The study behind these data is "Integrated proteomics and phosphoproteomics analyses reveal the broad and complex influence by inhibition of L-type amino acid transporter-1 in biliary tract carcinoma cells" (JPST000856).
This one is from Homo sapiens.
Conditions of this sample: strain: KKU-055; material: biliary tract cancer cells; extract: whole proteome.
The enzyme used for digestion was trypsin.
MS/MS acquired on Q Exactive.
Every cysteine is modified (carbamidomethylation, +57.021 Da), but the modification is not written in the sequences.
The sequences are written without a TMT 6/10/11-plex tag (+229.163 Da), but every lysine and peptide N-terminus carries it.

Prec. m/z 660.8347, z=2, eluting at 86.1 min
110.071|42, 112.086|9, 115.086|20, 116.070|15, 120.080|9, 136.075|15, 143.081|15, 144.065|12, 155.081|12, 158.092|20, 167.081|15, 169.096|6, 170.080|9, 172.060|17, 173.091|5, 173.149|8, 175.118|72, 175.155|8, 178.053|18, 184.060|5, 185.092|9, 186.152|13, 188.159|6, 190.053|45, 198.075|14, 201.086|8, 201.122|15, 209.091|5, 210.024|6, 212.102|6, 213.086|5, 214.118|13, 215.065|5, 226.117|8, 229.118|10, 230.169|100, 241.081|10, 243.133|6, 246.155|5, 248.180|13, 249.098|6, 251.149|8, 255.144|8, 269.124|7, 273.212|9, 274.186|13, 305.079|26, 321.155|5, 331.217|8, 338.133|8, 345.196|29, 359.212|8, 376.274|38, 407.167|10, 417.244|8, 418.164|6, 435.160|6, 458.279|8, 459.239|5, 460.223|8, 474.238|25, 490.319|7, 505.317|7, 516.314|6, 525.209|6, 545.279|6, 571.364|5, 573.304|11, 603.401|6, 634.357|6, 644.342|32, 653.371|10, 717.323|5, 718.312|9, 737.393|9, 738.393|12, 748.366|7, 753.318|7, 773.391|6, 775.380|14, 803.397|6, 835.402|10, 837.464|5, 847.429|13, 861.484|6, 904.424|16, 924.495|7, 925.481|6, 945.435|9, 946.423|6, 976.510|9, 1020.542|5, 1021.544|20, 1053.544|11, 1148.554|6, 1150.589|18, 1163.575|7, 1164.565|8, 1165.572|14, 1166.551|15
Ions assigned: y1 (175.12); y3 (417.24); y6 (748.37); y7 (847.43); b1 (359.21); b2 (474.24); b3 (573.30); b4 (644.34); b5 (775.38); b6 (904.42); y1-NH3 (158.09); y8-NH3 (945.44); a1 (331.22); immonium R-NH3 (112.09); intact tag (230.17)
Top hit: EDVAMELER
Certainty: 99%
Could also be: -
Explained intensity: 28% | Backbone bonds with an ion: 7 of 8 | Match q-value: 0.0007 | Taxon: Homo sapiens